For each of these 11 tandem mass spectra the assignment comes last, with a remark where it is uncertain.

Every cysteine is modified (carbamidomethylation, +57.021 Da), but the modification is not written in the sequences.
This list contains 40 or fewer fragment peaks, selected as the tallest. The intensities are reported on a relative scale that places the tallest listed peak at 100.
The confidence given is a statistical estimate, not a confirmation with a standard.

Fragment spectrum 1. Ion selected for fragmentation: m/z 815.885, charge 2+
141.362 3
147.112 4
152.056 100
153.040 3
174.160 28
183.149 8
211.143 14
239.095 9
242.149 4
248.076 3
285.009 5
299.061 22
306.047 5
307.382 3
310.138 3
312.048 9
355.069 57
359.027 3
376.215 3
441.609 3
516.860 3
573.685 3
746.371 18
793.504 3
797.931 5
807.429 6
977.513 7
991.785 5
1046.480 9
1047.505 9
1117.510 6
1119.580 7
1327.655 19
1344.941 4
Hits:
1. STDPLAGQDPEELMK (90%)
Peaks accounted for:
y1: 147.112
y6: 746.371
y9: 1046.480
y10: 1117.510
y12: 1327.655

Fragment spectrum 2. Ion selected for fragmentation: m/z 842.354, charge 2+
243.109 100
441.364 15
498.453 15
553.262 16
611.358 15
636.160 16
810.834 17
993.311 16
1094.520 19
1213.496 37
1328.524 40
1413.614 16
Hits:
1. GGQIDESDEEAEYNK (90%)
Peaks accounted for:
b3: 243.109
y4: 553.262
y10: 1213.496
y11: 1328.524

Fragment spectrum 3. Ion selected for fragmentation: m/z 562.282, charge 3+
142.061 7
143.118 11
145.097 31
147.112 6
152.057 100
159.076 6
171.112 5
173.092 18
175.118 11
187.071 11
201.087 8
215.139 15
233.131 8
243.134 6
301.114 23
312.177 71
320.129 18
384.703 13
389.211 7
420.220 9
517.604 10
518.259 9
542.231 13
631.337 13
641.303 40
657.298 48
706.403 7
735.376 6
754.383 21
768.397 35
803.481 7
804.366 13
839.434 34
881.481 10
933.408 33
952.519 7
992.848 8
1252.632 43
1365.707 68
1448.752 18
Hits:
1. ATM(ox)LNDAIAHLENQK (99%)
Peaks accounted for:
a2: 145.097
y1: 147.112
b2: 173.092
internal-NDA: 301.114
b3: 320.129
y6++: 384.703
y3: 389.211
y7++: 420.220
y4: 518.259
y5: 631.337
y6: 768.397
y7: 839.434
y8: 952.519
y11: 1252.632
y12: 1365.707
y13-CH4SO: 1448.752

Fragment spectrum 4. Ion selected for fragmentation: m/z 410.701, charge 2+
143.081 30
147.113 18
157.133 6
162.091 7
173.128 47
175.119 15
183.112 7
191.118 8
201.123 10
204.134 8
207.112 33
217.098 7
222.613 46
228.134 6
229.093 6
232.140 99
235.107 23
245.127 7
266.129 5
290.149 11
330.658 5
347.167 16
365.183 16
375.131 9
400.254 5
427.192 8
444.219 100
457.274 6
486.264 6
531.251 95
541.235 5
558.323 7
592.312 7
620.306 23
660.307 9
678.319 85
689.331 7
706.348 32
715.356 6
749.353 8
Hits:
1. AAFSPDGR (99%)
Peaks accounted for:
b2: 143.081
y1: 175.119
internal-FS-CO: 207.112
internal-FS-H2O: 217.098
y4++: 222.613
y2: 232.140
internal-FS: 235.107
y5++: 266.129
b3: 290.149
y6-H2O++: 330.658
y3: 347.167
y4-NH3: 427.192
y4: 444.219
y5: 531.251
y6-H2O: 660.307
y6: 678.319
y7: 749.353

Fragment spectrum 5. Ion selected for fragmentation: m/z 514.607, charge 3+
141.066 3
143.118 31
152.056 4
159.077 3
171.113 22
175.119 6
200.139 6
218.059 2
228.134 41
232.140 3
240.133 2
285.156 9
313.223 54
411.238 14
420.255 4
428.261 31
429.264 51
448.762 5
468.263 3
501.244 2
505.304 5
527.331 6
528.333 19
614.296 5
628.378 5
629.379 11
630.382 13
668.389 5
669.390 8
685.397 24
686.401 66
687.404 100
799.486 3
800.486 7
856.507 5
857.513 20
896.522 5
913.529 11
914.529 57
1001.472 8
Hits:
1. ADLLKPEQQASWR (60%)
Peaks accounted for:
a2: 159.077
y1: 175.119
y8++: 501.244
y8: 1001.472

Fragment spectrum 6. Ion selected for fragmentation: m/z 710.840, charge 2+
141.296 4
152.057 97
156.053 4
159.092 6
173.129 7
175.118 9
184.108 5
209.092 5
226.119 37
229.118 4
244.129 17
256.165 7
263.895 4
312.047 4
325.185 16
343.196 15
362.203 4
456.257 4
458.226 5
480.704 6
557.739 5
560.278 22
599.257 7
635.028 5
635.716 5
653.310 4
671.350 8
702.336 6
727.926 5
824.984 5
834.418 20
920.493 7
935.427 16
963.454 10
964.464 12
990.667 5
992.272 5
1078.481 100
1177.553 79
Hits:
1. DKVDEYYYGIR (99%)
Peaks accounted for:
y1: 175.118
b2-H2O: 226.119
b2: 244.129
b3-H2O: 325.185
b3: 343.196
b4: 458.226
y5: 671.350
parent-NH3++: 702.336
y6: 834.418
y7: 963.454
y7 isotope: 964.464
y8: 1078.481
y9: 1177.553

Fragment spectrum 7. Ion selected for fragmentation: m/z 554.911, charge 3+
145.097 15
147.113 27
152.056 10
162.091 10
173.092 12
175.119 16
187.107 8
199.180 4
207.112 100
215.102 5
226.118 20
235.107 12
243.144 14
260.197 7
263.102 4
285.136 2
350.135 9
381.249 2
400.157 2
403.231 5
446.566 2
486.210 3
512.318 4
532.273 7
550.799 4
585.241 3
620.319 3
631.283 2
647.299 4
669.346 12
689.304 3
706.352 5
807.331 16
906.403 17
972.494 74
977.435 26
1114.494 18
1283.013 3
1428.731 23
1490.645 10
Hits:
1. ATNDFHAVCDEIDR (99%)
Peaks accounted for:
a2: 145.097
b2: 173.092
y1: 175.119
y3: 403.231
y4: 532.273
y10++: 631.283
y5: 647.299
y6: 807.331
y7: 906.403
y8: 977.435
y9: 1114.494
y12: 1490.645

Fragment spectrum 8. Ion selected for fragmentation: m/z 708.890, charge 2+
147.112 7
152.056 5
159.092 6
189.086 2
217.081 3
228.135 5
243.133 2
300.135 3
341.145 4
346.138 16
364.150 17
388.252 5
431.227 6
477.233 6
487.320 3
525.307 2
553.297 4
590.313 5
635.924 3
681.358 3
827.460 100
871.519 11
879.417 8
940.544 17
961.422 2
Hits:
1. ESFLLPENVLQK (99%)
Peaks accounted for:
y1: 147.112
a2: 189.086
b2: 217.081
internal-PEN: 341.145
b3-H2O: 346.138
b3: 364.150
y3: 388.252
b4: 477.233
y4: 487.320
internal-PENVL: 553.297
b5: 590.313
internal-PENVLQ: 681.358
y7: 827.460
y8: 940.544

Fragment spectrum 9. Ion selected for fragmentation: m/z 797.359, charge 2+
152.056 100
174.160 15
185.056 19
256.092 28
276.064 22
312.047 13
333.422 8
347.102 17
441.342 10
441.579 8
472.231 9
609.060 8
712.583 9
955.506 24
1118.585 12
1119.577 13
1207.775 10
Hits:
1. DCAEYYTTASLATK (90%)
Peaks accounted for:
b2: 276.064
b3: 347.102
y9: 955.506
y10: 1118.585

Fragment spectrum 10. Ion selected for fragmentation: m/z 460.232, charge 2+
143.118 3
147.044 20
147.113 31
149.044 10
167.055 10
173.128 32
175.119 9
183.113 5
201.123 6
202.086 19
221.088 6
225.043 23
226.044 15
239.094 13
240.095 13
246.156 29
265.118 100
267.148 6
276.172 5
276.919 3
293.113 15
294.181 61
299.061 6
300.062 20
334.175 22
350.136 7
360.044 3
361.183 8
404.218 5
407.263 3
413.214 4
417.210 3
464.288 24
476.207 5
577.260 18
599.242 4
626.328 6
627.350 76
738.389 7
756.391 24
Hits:
1. YEYGIFK (99%)
Peaks accounted for:
y1: 147.113
a2: 265.118
y2-H2O: 276.172
b2: 293.113
y2: 294.181
internal-YGI: 334.175
internal-EYG: 350.136
y3: 407.263
y4: 464.288
y5: 627.350
y6-H2O: 738.389
y6: 756.391

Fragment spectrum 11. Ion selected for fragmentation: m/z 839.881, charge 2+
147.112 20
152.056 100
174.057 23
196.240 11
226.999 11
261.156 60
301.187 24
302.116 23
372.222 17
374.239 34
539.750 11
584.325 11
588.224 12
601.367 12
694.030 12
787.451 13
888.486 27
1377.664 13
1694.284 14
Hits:
1. (ac)-MQCDDVTWNILNK (99%)
Peaks accounted for:
y1: 147.112
b1: 174.057
y2: 261.156
b2: 302.116
y3: 374.239
y5: 601.367
y6: 787.451
y7: 888.486

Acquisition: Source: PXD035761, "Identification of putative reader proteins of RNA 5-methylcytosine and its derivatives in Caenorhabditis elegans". This one is from Caenorhabditis elegans. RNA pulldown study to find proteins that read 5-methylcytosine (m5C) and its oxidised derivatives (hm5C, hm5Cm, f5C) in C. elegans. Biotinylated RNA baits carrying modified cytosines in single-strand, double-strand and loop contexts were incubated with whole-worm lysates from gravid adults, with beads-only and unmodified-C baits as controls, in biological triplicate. The proteins were cleaved with trypsin. Run on Q Exactive. Processing: isotope clusters collapsed and converted to charge 1; other peaks left as measured.